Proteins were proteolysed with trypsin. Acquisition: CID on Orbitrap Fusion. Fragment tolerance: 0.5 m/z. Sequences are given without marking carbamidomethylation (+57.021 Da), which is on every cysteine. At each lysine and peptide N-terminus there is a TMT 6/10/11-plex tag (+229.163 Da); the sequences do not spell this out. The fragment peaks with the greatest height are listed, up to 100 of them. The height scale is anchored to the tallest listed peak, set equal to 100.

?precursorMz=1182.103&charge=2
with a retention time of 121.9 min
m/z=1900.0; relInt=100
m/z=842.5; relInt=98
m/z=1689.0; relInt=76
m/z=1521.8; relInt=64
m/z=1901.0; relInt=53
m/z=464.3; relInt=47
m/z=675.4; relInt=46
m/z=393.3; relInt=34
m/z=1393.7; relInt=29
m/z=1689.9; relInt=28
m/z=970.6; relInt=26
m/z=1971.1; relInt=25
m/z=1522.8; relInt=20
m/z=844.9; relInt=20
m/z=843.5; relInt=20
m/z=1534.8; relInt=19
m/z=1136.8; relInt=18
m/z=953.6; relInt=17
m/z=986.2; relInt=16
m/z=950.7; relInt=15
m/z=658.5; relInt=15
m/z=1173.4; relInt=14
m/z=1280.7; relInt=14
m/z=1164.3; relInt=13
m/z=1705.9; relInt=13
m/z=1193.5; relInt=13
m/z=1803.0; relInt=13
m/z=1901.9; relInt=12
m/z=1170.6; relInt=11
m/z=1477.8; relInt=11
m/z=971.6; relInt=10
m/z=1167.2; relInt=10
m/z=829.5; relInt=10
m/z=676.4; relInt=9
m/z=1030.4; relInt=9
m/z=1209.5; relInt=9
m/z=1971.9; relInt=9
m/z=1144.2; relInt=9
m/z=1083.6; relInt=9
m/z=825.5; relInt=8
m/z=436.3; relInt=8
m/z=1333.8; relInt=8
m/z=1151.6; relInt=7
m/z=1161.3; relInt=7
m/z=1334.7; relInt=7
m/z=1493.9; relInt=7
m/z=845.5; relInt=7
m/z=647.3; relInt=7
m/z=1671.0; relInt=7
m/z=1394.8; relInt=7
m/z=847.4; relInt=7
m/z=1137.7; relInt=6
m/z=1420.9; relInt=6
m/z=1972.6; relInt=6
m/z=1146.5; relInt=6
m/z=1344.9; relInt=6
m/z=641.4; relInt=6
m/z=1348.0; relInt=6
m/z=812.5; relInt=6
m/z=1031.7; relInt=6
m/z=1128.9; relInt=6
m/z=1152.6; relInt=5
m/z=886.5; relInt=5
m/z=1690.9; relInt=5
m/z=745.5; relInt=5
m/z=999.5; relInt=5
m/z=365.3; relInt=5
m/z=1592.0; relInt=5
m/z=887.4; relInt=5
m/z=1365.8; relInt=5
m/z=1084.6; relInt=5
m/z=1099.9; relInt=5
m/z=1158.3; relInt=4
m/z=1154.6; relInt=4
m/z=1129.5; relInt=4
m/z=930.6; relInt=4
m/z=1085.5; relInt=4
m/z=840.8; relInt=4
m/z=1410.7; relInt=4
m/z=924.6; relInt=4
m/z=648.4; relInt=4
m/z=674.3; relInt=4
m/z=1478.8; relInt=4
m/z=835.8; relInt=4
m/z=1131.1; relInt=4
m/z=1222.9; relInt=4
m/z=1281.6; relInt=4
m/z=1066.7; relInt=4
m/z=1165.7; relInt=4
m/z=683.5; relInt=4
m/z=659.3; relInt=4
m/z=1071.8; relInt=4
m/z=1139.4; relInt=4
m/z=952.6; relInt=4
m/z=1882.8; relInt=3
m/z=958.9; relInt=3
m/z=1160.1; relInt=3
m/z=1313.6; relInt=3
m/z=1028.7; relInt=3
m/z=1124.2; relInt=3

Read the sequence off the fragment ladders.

The uncharged mass of the precursor at m/z 1182.103 (2+) is 2362.191 Da.

y series from the C-terminal end, starting value H2O + H+ (19.018):
y? 745.5: +726.5 = unidentified residues
y? 842.5: +97.0 = P
y? 970.6: +128.1 = Q
y? 1083.6: +113.0 = L/I
y? 1170.6: +87.0 = S
y? 1333.8: +163.2 = Y
y? 1420.9: +87.1 = S
y? 1477.8: +56.9 = G
y? 1534.8: +57.0 = G
y? 1592.0: +57.2 = G
y? 1689.0: +97.0 = P
y? 1900.0: +211.0 = a gap, perhaps N + P
y? 1971.1: +71.1 = A
Spacing between the final y ion and MH+: 392.1 = Y with the terminal +229.16

b ions: N-terminus first, starting mass one proton (1.007):
b1 393.3: +392.3 = Y with the terminal +229.16
b2 464.3: +71.0 = A
b4 675.4: +211.1 = a gap, perhaps N + P
b6 829.5: +154.1 = a gap, perhaps G + P
b7 886.5: +57.0 = G
b? 1280.7: +394.2 = unidentified residues
b? 1393.7: +113.0 = L/I
b? 1521.8: +128.1 = Q
b? 1705.9: +184.1 = a gap, perhaps A + L/I, or P + S
Beyond the last b ion, up to the whole peptide (MH+, less water): 639.3 = unidentified residues

Joining the ladders at b 1705.9 and y 745.5: 87.2 = S

From these steps alone: YA<gap 211.1>PGGGSYSLQPS<gap 639.3>. I and L are not distinguished.

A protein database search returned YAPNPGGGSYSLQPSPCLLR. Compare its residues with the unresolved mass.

- PN: calculated 211.096, observed 211.1
- PC[+57.0215]LLR: calculated 639.353, observed 639.3
Peptide mass: 2362.194 Da (calculated).

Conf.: high, 99%
Marked peaks:
m/z 745.5: y6
m/z 842.5: y7 +P
m/z 970.6: y8 +Q
m/z 1083.6: y9 +L
m/z 1170.6: y10 +S
m/z 1333.8: y11 +Y
m/z 1420.9: y12 +S
m/z 1477.8: y13 +G
m/z 1534.8: y14 +G
m/z 1592.0: y15 +G
m/z 1689.0: y16 +P
m/z 844.9: y16++
m/z 1900.0: y18 +PN
m/z 950.7: y18++
m/z 1971.1: y19 +A
m/z 986.2: y19++
m/z 393.3: b1 +Y
m/z 464.3: b2 +A
m/z 675.4: b4 +PN
m/z 829.5: b6 +PG
m/z 886.5: b7 +G
m/z 1280.7: b11
m/z 1393.7: b12 +L
m/z 1521.8: b13 +Q
m/z 1705.9: b15 +PS
m/z 641.4: y5-NH3
m/z 825.5: y7-NH3
m/z 952.6: y8-H2O
m/z 953.6: y8-NH3
m/z 1066.7: y9-NH3
m/z 1671.0: y16-H2O
m/z 812.5: b6-NH3
m/z 365.3: a1
m/z 436.3: a2
m/z 1165.7: a10
m/z 1365.8: a12
m/z 1493.9: a13
m/z 658.5: y5 or b4-NH3
m/z 1803.0: y17 or b16
m/z 1173.4: precursor-H2O++
m/z 676.4: b4 M+1
m/z 843.5: y7 M+1
m/z 971.6: y8 M+1
m/z 1084.6: y9 M+1
m/z 1281.6: b11 M+1
m/z 1334.7: y11 M+1
m/z 1394.8: b12 M+1
m/z 1478.8: y13 M+1
m/z 1522.8: b13 M+1
m/z 1689.9: y16 M+1
m/z 1901.0: y18 M+1
m/z 1971.9: y19 M+1